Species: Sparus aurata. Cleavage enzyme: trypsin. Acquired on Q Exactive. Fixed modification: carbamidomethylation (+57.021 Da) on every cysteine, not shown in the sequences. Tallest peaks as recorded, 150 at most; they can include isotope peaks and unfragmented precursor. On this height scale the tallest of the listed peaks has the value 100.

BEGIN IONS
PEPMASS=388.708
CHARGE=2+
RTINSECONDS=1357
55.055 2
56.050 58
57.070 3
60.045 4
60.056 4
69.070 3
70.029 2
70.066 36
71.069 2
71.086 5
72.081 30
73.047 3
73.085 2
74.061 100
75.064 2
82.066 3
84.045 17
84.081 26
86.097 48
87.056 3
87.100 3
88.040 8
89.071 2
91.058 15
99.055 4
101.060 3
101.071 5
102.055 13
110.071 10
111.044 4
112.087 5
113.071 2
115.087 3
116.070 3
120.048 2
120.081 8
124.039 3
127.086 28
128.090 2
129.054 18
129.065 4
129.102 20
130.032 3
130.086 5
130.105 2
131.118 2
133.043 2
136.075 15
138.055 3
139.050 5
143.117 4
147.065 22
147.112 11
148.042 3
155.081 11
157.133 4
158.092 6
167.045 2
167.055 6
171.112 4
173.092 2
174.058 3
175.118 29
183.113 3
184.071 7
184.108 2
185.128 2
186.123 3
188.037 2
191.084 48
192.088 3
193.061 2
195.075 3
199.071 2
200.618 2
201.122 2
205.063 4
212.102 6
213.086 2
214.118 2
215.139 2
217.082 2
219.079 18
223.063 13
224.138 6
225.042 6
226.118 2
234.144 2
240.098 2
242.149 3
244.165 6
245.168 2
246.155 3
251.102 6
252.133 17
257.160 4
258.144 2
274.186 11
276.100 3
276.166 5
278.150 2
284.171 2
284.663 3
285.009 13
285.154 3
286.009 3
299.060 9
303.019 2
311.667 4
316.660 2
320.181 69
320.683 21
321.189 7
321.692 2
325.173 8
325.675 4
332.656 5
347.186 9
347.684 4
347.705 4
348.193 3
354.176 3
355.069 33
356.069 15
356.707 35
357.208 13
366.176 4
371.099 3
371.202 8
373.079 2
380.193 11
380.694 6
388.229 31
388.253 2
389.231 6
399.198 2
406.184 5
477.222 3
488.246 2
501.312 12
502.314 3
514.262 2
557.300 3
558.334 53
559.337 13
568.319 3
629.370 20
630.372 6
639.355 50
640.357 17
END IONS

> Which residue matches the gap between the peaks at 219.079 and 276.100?
It works out to 57.021, which fits glycine (G) (residue mass 57.021).

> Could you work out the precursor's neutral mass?
775.401 Da, which is the difference m/z − 1.00728 multiplied by 2.

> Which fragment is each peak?
72.08 [immonium V]; 73.09 [immonium V 13C]; 86.10 [immonium L/I]; 87.06 [immonium N]; 87.10 [immonium L/I 13C]; 112.09 [immonium R-NH3]; 120.05 [a(1)+]; 155.08 [b(2)-CH4SO+]; 158.09 [y(1)-NH3+]; 175.12 [y(1)+]; 191.08 [a(2)+]; 192.09 [a(2)+ 13C]; 212.10 [b(3)-CH4SO+]; 219.08 [b(2)+]; 242.15 [int. AGI]; 257.16 [y(2)-NH3+]; 274.19 [y(2)+]; 276.10 [b(3)+]; 285.15 [int. GIN]; 356.71 [p-CH4SO++]; 357.21 [p-CH4SO++ 13C]; 371.20 [y(3)-NH3+]; 380.19 [p-NH3++]; 380.69 [p-NH3++ 13C]; 501.31 [y(4)+]; 502.31 [y(4)+ 13C]; 558.33 [y(5)+]; 559.34 [y(5)+ 13C]; 629.37 [y(6)+]; 630.37 [y(6)+ 13C]

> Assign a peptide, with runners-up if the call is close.
M(ox)AGINVR
Chance of being right: 99%

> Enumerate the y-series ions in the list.
y1, y2, y4, y5 and y6.

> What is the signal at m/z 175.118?
At m/z 175.118 the ion is y(1)+, which denotes the last residue (R), charge 1+.